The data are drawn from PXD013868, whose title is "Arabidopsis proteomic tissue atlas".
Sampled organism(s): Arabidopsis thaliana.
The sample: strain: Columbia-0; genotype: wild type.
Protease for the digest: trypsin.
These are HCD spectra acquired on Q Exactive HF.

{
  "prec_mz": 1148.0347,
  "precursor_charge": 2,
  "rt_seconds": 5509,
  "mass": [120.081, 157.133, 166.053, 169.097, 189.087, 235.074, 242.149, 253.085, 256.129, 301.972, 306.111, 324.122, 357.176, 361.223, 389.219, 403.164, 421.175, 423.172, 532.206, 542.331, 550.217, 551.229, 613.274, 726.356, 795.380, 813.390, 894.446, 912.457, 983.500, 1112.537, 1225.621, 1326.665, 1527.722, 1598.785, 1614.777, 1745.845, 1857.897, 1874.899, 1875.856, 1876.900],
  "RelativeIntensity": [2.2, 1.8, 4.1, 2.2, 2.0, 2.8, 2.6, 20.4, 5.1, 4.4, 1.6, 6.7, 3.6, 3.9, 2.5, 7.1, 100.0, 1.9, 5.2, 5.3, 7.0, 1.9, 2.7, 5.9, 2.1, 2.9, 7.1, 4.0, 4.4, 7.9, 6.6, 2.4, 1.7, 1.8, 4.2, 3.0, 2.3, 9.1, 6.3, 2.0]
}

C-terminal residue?
M (methionine).

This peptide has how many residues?
Residues: 21.

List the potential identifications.
  AFHEQLSVAEITNSAFEPASM(ox) (prob. 0.99)

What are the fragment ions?
imm(F) 120.081
y1 166.053
PA internal 169.097
y2-CH4SO 189.087
y2-H2O 235.074
QL internal 242.149
y2 253.085
PAS internal 256.129
y3-H2O 306.111
y3 324.122
y4-CH4SO 357.176
y4-H2O 403.164
y4 421.175
y5-H2O 532.206
y5 550.217
b5 613.274
b6 726.356
b7-H2O 795.380
b7 813.390
b8-H2O 894.446
b8 912.457
b9 983.500
b10 1112.537
b11 1225.621
b12 1326.665
b15 1598.785
b16 1745.845
b17 1874.899

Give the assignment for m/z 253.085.
The signal at m/z 253.085 is annotated y2: the last 2 residues (SM), charge 1+.